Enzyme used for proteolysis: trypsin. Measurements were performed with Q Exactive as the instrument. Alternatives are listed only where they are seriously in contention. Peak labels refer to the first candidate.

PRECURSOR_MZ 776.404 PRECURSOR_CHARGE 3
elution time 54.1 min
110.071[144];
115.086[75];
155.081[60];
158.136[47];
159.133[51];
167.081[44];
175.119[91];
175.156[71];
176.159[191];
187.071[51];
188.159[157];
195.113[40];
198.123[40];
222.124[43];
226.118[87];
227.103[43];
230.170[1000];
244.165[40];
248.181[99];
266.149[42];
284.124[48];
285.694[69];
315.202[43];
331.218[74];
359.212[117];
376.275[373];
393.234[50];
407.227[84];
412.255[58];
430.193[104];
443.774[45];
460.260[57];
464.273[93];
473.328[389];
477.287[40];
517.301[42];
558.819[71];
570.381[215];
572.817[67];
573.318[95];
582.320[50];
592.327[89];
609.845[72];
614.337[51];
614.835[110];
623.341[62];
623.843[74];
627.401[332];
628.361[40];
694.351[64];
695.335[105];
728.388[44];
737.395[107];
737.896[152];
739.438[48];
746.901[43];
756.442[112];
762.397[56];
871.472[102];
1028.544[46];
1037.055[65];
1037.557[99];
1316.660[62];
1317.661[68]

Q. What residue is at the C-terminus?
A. K, lysine.

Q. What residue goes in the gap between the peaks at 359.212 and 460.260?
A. The two peaks differ by 101.048; this matches threonine (T), residue mass 101.048.

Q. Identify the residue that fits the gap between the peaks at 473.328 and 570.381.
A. Spacing 97.053 -> proline (P), residue mass 97.053.

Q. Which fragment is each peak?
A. 230.170 [tag ion]; 473.328 [y2+]; 376.275 [y1+]; 627.401 [y4+]; 570.381 [y3+]; 737.896 [b9-H3PO4++ isotope]; 359.212 [b1+]; 756.442 [y5+]; 737.395 [b9-H3PO4++]; 871.472 [y6+]; 623.843 [b7-H3PO4++ isotope]; 331.218 [a1+]; 285.694 [y3++]; 572.817 [b6-H3PO4++]; 623.341 [b7-H3PO4++]; 460.260 [b2+]; 284.124 [EGP internal]; 443.774 [b4-H3PO4++]

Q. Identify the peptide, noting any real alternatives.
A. [TMT6plex]-ETK[TMT6plex]S[Phospho]EETLDEGPPK[TMT6plex], probability 0.90

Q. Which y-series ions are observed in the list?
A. y1, y2, y3, y4, y5 and y6.

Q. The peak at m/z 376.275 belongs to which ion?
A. The identity of the m/z 376.275 peak is y1+: the last residue (K), charge 1+.